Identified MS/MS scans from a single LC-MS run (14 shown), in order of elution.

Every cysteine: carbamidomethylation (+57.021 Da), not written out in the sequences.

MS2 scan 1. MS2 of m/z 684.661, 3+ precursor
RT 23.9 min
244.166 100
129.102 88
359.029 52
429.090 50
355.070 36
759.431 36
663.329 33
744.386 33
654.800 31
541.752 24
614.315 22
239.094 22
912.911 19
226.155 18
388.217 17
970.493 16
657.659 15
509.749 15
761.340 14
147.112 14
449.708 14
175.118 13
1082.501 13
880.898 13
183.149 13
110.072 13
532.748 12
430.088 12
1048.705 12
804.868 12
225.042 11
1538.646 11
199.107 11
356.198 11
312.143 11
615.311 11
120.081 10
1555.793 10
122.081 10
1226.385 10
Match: KVDTAGTAPEPSHM[Oxidation]PESGPK
Conf.: 0.99
Peak labels: 110.072 = imm H | 129.102 = y_1-H2O | 147.112 = y_1 | 226.155 = y_2-H2O | 244.166 = y_2 | 388.217 = y_4 | 449.708 = y_8++ | 509.749 = y_10-CH4SO++ | 532.748 = y_10-H2O++ | 541.752 = y_10++ | 614.315 = y_6 | 654.800 = y_12++ | 663.329 = p-CH4SO+++ | 744.386 = b_8 | 761.340 = y_7 | 804.868 = y_16++ | 912.911 = y_18++ | 970.493 = b_10 | 1082.501 = y_10

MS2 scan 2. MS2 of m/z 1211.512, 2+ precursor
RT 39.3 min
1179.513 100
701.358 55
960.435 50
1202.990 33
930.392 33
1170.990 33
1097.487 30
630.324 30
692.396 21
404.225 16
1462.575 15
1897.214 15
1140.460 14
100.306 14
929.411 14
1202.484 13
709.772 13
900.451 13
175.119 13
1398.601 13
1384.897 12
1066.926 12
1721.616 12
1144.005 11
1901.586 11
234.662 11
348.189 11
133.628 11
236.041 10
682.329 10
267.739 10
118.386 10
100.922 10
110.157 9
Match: AAFGTDNQM[Oxidation]NCVHGSDAPESAAR
Conf.: 0.90
Peak labels: 175.119 = y_1 | 404.225 = y_4 | 630.324 = y_6 | 701.358 = y_7 | 930.392 = y_17++ | 960.435 = y_10 | 1066.926 = y_20++ | 1097.487 = y_11 | 1140.460 = y_21++ | 1179.513 = p-CH4SO++ | 1202.484 = p-H2O++ | 1202.990 = p-NH3++ | 1462.575 = b_13

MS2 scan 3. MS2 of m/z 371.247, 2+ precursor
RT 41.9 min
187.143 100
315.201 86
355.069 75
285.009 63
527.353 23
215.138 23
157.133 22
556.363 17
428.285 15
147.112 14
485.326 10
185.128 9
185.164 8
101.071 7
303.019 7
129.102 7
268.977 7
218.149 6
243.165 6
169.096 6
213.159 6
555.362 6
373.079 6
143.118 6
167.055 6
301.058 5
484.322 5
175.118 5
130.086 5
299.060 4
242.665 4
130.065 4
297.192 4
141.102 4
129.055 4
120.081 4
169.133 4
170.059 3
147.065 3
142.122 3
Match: TLVIPAK
Conf.: 0.99
Peak labels: 129.102 = y_1-H2O | 130.086 = y_1-NH3 | 141.102 = int(PA-CO) | 147.112 = y_1 | 169.096 = int(PA) | 185.164 = int(LV-CO) | 187.143 = a_2 | 213.159 = int(LV) | 215.138 = b_2 | 218.149 = y_2 | 297.192 = y_3-H2O | 315.201 = y_3 | 428.285 = y_4 | 527.353 = y_5

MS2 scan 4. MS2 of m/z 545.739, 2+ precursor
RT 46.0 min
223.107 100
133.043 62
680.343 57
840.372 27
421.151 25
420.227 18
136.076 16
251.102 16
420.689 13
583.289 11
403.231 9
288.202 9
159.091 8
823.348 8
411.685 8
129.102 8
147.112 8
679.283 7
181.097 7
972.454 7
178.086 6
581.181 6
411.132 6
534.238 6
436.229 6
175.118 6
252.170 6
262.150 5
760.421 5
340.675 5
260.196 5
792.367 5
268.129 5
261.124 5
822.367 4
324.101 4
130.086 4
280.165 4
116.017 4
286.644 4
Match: SYCPYCIK
Conf.: 0.99
Peak labels: 129.102 = y_1-H2O | 130.086 = y_1-NH3 | 133.043 = imm C(cam) | 136.076 = imm Y | 147.112 = y_1 | 223.107 = a_2 | 251.102 = b_2 | 260.196 = y_2 | 261.124 = int(PY) | 324.101 = int(YC) | 340.675 = y_5++ | 411.132 = b_3 | 420.227 = y_3 | 420.689 = y_6++ | 421.151 = int(YCP) | 534.238 = int(PYCI) | 581.181 = int(CPYC) | 583.289 = y_4 | 680.343 = y_5 | 823.348 = y_6-NH3 | 840.372 = y_6

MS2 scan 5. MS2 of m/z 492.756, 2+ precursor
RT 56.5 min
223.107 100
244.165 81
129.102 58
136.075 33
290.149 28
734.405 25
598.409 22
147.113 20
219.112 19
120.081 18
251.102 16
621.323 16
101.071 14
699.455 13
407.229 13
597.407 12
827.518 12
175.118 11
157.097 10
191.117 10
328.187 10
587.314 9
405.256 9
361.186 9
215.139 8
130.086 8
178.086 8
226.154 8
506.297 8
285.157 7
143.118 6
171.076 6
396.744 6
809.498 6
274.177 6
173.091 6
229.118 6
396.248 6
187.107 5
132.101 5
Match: SYIDVYPK
Conf.: 0.99
Peak labels: 129.102 = y_1-H2O | 130.086 = y_1-NH3 | 136.075 = imm Y | 147.113 = y_1 | 223.107 = a_2 | 226.154 = y_2-H2O | 229.118 = int(ID) | 244.165 = y_2 | 251.102 = b_2 | 328.187 = int(IDV) | 407.229 = y_3 | 506.297 = y_4 | 621.323 = y_5 | 734.405 = y_6

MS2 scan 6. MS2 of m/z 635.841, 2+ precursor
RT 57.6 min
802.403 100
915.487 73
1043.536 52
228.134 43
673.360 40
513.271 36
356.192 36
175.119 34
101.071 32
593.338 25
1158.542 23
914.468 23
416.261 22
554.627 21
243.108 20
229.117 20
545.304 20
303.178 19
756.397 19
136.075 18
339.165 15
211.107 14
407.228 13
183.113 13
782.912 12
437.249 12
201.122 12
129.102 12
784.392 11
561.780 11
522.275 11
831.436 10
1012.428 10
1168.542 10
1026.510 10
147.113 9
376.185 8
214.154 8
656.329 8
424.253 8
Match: LNQLEQELQR
Conf.: 0.99
Peak labels: 101.071 = imm Q | 175.119 = y_1 | 211.107 = b_2-NH3 | 228.134 = b_2 | 243.108 = int(NQ) | 303.178 = y_2 | 339.165 = b_3-NH3 | 356.192 = b_3 | 416.261 = y_3 | 513.271 = y_8-H2O++ | 522.275 = y_8++ | 545.304 = y_4 | 656.329 = y_5-NH3 | 673.360 = y_5 | 784.392 = y_6-H2O | 802.403 = y_6 | 915.487 = y_7 | 1026.510 = y_8-NH3 | 1043.536 = y_8

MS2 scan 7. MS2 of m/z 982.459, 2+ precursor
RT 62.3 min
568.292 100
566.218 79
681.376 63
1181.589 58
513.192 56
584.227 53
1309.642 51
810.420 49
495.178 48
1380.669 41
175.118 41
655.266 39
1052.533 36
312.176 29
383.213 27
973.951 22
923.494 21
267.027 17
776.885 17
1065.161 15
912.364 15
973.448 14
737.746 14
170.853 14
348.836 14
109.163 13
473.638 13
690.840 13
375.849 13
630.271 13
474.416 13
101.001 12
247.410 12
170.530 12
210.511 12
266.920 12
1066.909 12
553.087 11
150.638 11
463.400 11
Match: [Gln->pyro-Glu]-QQGDTAAQEELEIGQAHR
Conf.: 0.99
Peak labels: 175.118 = y_1 | 312.176 = y_2 | 383.213 = y_3 | 495.178 = b_5-H2O | 513.192 = b_5 | 566.218 = b_6-H2O | 568.292 = y_5 | 584.227 = b_6 | 655.266 = b_7 | 681.376 = y_6 | 690.840 = y_12++ | 776.885 = y_14++ | 810.420 = y_7 | 912.364 = b_9 | 923.494 = y_8 | 973.448 = p-H2O++ | 973.951 = p-NH3++ | 1052.533 = y_9 | 1181.589 = y_10 | 1309.642 = y_11 | 1380.669 = y_12

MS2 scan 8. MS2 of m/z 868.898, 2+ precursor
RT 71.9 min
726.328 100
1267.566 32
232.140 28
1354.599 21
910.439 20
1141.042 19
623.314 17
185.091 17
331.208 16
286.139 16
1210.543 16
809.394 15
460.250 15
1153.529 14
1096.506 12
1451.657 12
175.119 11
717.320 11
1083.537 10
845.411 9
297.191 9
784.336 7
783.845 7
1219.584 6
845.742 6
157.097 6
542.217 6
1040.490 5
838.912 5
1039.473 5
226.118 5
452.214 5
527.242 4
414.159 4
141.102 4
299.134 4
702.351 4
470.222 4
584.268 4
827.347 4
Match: IGDPSGGGGETWYEVGR
Conf.: 0.99
Peak labels: 157.097 = int(VG) | 175.119 = y_1 | 185.091 = int(PS) | 232.140 = y_2 | 286.139 = b_3 | 299.134 = int(PSGG) | 331.208 = y_3 | 452.214 = b_5-H2O | 460.250 = y_4 | 470.222 = b_5 | 527.242 = b_6 | 584.268 = b_7 | 623.314 = y_5 | 717.320 = y_14-H2O++ | 726.328 = y_14++ | 783.845 = y_15++ | 809.394 = y_6 | 827.347 = b_10 | 910.439 = y_7 | 1039.473 = y_8 | 1096.506 = y_9 | 1153.529 = y_10 | 1210.543 = y_11 | 1267.566 = y_12 | 1354.599 = y_13 | 1451.657 = y_14

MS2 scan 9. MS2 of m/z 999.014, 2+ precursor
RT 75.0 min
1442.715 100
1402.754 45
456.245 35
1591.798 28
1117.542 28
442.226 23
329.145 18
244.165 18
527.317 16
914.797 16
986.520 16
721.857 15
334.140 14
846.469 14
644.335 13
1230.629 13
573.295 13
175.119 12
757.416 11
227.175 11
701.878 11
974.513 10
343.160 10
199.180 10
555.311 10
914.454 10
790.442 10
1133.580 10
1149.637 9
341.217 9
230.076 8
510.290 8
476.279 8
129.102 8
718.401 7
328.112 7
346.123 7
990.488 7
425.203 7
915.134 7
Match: LLNDVPDLPDDYGKPTPK
Conf.: 0.90
Peak labels: 129.102 = y_1-H2O | 199.180 = a_2 | 227.175 = b_2 | 230.076 = int(ND) | 244.165 = y_2 | 328.112 = int(PDD) | 329.145 = int(NDV) | 341.217 = b_3 | 343.160 = int(LND) | 442.226 = int(LNDV) | 456.245 = b_4 | 527.317 = a_5 | 555.311 = b_5 | 721.857 = y_13++ | 790.442 = y_7 | 990.488 = p-NH3++ | 1117.542 = y_10 | 1230.629 = y_11 | 1442.715 = y_13

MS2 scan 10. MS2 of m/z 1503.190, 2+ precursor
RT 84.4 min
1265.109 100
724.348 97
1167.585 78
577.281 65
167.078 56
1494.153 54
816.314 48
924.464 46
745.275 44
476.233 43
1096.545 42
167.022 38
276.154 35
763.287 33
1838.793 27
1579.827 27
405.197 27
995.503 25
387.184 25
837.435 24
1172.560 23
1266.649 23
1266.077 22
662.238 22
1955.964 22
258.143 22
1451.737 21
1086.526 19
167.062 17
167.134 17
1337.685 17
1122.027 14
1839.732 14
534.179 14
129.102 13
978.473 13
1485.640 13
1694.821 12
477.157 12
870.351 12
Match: [Gln->pyro-Glu]-QSYDGQTASEGGFDKNAVATASIFTAEEK
Conf.: 0.99
Peak labels: 129.102 = y_1-H2O | 258.143 = y_2-H2O | 276.154 = y_2 | 387.184 = y_3-H2O | 405.197 = y_3 | 476.233 = y_4 | 477.157 = b_4 | 534.179 = b_5 | 577.281 = y_5 | 662.238 = b_6 | 724.348 = y_6 | 745.275 = b_7-H2O | 763.287 = b_7 | 816.314 = b_8-H2O | 837.435 = y_7 | 870.351 = b_17++ | 924.464 = y_8 | 978.473 = y_19++ | 995.503 = y_9 | 1086.526 = y_21++ | 1096.545 = y_10 | 1122.027 = y_22++ | 1167.585 = y_11 | 1172.560 = y_23++ | 1265.109 = y_25++ | 1266.649 = y_12 | 1337.685 = y_13 | 1451.737 = y_14 | 1494.153 = p-H2O++ | 1579.827 = y_15 | 1838.793 = b_18 | 1955.964 = y_19

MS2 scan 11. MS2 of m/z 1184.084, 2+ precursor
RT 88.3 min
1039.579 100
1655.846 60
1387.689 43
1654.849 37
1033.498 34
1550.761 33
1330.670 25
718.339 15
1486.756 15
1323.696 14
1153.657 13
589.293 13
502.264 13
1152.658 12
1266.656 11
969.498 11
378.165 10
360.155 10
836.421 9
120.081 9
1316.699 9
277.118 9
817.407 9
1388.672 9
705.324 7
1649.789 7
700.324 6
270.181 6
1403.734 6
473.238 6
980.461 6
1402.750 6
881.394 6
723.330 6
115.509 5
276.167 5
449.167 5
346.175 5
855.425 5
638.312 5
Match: VGIFDADVYGPSLPTM[Oxidation]VSPETR
Conf.: 0.90
Peak labels: 120.081 = imm F | 270.181 = b_3 | 276.167 = y_2 | 378.165 = int(DVY) | 449.167 = int(FDAD) | 502.264 = y_4 | 589.293 = y_5 | 700.324 = b_7-H2O | 718.339 = b_7 | 817.407 = b_8 | 969.498 = y_9-CH4SO | 980.461 = b_9 | 1033.498 = y_9 | 1323.696 = y_13-CH4SO | 1330.670 = y_12 | 1387.689 = y_13 | 1486.756 = y_14-CH4SO | 1550.761 = y_14

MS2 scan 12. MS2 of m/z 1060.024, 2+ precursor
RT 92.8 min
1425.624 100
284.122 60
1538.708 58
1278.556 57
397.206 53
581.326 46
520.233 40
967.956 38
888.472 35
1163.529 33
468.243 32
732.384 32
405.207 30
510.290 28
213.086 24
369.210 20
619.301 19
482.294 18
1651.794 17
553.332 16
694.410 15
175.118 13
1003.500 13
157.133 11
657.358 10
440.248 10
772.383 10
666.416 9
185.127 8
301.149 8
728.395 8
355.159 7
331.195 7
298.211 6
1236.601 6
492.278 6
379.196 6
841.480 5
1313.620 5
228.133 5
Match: ALPDALLFDCDGVLVDTER
Conf.: 0.99
Peak labels: 157.133 = a_2 | 175.118 = y_1 | 185.127 = b_2 | 213.086 = int(PD) | 284.122 = int(PDA) | 298.211 = int(ALL) | 369.210 = a_4 | 379.196 = b_4-H2O | 397.206 = b_4 | 405.207 = y_3 | 440.248 = a_5 | 468.243 = b_5 | 510.290 = int(PDALL) | 520.233 = y_4 | 553.332 = a_6 | 581.326 = b_6 | 619.301 = y_5 | 657.358 = int(PDALLF) | 666.416 = a_7 | 694.410 = b_7 | 732.384 = y_6 | 841.480 = b_8 | 888.472 = y_8 | 967.956 = y_17++ | 1003.500 = y_9 | 1163.529 = y_10 | 1278.556 = y_11 | 1425.624 = y_12 | 1538.708 = y_13 | 1651.794 = y_14

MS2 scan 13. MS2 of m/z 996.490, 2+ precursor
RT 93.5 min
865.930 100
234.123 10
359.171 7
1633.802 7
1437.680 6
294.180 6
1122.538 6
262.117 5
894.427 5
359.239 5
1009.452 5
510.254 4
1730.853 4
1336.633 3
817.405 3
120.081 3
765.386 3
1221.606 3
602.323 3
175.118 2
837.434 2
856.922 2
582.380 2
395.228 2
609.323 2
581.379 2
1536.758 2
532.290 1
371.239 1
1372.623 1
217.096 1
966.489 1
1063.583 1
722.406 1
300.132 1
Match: NFPPVTDVLDEYGADALR
Conf.: 0.99
Peak labels: 120.081 = imm F | 175.118 = y_1 | 234.123 = a_2 | 262.117 = b_2 | 294.180 = int(PPV) | 359.171 = b_3 | 359.239 = y_3 | 395.228 = int(PPVT) | 510.254 = int(PPVTD) | 602.323 = y_6 | 609.323 = int(PPVTDV) | 765.386 = y_7 | 817.405 = y_15++ | 856.922 = y_16-H2O++ | 865.930 = y_16++ | 894.427 = y_8 | 966.489 = b_9-NH3 | 1009.452 = y_9 | 1122.538 = y_10 | 1221.606 = y_11 | 1336.633 = y_12 | 1437.680 = y_13 | 1536.758 = y_14 | 1633.802 = y_15 | 1730.853 = y_16

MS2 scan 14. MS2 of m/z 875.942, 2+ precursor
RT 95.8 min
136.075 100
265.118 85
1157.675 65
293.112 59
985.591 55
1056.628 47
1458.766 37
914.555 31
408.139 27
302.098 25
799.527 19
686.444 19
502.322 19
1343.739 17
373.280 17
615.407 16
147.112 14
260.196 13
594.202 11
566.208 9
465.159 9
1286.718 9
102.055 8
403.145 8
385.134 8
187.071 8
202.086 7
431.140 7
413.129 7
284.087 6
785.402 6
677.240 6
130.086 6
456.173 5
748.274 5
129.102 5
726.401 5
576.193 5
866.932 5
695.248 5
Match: YEDGETAADLALELLK
Conf.: 0.99
Peak labels: 102.055 = imm E | 129.102 = y_1-H2O | 130.086 = y_1-NH3 | 136.075 = imm Y | 147.112 = y_1 | 187.071 = int(GE) | 260.196 = y_2 | 265.118 = a_2 | 284.087 = int(EDG-H2O) | 293.112 = b_2 | 302.098 = int(EDG) | 373.280 = y_3 | 403.145 = int(DGET) | 408.139 = b_3 | 431.140 = int(EDGE) | 465.159 = b_4 | 502.322 = y_4 | 566.208 = a_5 | 576.193 = b_5-H2O | 594.202 = b_5 | 615.407 = y_5 | 677.240 = b_6-H2O | 686.444 = y_6 | 695.248 = b_6 | 748.274 = b_7-H2O | 785.402 = y_15-H2O++ | 799.527 = y_7 | 866.932 = p-H2O++ | 914.555 = y_8 | 985.591 = y_9 | 1056.628 = y_10 | 1157.675 = y_11 | 1286.718 = y_12 | 1343.739 = y_13 | 1458.766 = y_14

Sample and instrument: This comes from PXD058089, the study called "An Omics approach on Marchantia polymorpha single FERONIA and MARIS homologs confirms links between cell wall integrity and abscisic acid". The sample material stems from Marchantia polymorpha. The study compares Marchantia polymorpha knock-down mutants of the FERONIA homolog (Mpfer-1) and the MARIS homolog (Mpmri-1) with wild-type Tak-1 and Tak-2 by transcriptomics and proteomics. It asks how these cell wall integrity components regulate defense and abscisic acid responses. Thalli with rhizoids ground, urea/DTT extraction, chloroform-methanol precipitation, trypsin digest; pooled library SCX StageTip fractionation; EASY-nLC 1200 C18 nanoLC, Q Exactive Plus, data-dependent Top15 HCD. Sample details: run type: fraction series; material: thallus with rhizoids; pooled conditions: Tak-1, Tak-2, Mpfer-1, Mpmri-1; extract: strong cation exchange fractionation; fraction: SCX fraction 6. Digestion enzyme: trypsin. Peptides were fragmented with HCD and the spectra were recorded on Q Exactive Plus.